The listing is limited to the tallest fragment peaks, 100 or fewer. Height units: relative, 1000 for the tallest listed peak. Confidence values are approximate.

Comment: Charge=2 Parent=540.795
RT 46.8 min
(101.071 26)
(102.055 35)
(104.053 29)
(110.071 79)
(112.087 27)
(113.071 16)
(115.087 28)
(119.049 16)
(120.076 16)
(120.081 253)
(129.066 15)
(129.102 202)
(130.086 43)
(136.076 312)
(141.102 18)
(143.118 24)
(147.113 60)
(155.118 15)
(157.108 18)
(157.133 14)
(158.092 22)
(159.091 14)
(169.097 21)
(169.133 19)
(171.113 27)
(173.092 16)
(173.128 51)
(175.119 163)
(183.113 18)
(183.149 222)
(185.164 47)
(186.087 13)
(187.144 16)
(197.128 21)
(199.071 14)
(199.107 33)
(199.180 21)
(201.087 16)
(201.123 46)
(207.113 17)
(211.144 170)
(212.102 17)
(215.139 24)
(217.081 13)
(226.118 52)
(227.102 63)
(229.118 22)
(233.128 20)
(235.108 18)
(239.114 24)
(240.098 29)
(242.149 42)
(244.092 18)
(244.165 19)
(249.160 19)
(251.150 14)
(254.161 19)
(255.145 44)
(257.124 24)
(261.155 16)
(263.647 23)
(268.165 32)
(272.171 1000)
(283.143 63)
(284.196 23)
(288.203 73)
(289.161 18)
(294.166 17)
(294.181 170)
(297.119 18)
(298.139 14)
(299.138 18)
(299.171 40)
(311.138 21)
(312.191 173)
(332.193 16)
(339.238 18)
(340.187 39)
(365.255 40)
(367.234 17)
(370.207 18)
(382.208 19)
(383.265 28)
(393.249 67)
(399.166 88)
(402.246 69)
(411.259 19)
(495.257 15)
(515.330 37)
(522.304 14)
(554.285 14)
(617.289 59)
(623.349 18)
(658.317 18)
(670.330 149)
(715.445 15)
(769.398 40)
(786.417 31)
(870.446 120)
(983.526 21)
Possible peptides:
  PLTVPWDPR (firm, 99%)
PTMs: none
Chemical formula: C51H77N13O13
Matched intensity: 52%
Bonds covered: 6 of 8
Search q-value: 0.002
Order not shown by the fragments: P5-D7
Labelled peaks: 272.171 (y2), 183.149 (a2), 312.191 (b3), 294.181 (b3-H2O), 211.144 (b2), 175.119 (y1), 670.330 (y5), 870.446 (y7), 399.166 (internal PWD), 393.249 (b4-H2O), 173.128 (internal TV-CO), 201.123 (internal TV), 255.145 (y2-NH3), 769.398 (y6), 383.265 (a4), 112.087 (imm(R-NH3)), 215.139 (internal LT), 284.196 (a3), 158.092 (y1-NH3), 983.526 (y8), 197.128 (internal VP), 254.161 (y2-H2O), 169.133 (internal VP-CO), 411.259 (b4), 157.108 (y1-H2O), 183.113 (internal TV-H2O), 187.144 (internal LT-CO), 159.091 (imm(W))

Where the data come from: The protease here was trypsin. Instrument for these spectra: Q Exactive HF-X.